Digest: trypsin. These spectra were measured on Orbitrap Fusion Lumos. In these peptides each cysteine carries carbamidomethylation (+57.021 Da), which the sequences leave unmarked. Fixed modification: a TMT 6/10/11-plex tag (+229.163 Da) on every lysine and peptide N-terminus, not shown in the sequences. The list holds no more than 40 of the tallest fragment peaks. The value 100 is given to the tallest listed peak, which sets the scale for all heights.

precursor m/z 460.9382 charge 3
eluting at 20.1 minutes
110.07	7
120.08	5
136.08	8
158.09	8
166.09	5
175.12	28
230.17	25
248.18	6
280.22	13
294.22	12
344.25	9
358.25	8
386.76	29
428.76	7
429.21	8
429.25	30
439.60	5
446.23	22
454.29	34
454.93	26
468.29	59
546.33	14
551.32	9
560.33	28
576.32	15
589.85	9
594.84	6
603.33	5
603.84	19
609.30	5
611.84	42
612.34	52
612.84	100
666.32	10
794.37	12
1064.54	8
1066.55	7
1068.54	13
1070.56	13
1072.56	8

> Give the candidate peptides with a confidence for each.
1) KQGYPSSR: 0.99

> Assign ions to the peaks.
136.08  Imm-Y
158.09  y1-NH3
175.12  y1
230.17  tag ion
294.22  b1^2
358.25  b2^2
386.76  b3^2
429.21  y4-NH3
446.23  y4
454.93  prec-H2O^3
468.29  b4^2
551.32  b6-H2O^2
560.33  b6^2
594.84  b7-H2O^2
609.30  y5
666.32  y6
794.37  y7

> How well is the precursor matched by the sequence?
Theory gives m/z 460.9382; the error is then +0.1 ppm.

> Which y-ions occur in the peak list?
y1, y4, y5, y6 and y7.